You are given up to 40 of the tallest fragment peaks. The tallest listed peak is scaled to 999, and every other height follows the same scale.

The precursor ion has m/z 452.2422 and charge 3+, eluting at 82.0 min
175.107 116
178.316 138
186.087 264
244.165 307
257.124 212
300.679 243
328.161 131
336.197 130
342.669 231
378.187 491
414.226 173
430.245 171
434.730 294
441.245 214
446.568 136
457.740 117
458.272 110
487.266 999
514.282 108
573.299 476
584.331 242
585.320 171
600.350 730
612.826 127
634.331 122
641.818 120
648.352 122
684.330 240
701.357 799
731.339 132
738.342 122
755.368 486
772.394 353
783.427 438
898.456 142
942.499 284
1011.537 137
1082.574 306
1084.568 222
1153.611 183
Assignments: 487.27 y4, 701.36 c7, 600.35 y5, 755.37 b8, 573.30 c6, 783.43 z7, 772.39 c8, 244.17 y2, 1082.57 z10, 942.50 c10, 186.09 b2, 300.68 y5(2+), 584.33 z5, 684.33 b7, 441.25 b5, 257.12 b3, 1153.61 z11, 414.23 z3, 585.32 y11(2+), 430.25 y3, 898.46 z8, 1011.54 z9, 446.57 p-17(3+), 328.16 b4, 336.20 y6(2+), 634.33 z12(2+), 738.34 b8-17, 457.74 y8(2+), 458.27 c5, 514.28 y9(2+)
Matches:
  ANAALDQAIGWPK, 99%
Monoisotopic mass: 1353.7041 Da | Precursor mass error: +0.5 ppm | Matched intensity: 81% | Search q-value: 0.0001

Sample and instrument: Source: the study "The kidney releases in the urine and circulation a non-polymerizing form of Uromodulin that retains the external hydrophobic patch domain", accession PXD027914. Experimental condition: organism: Homo sapiens; method: Orbitrap Fusion Lumos, trypsin digest, EThcD. Digestion was done with trypsin. Frag. method: EThcD.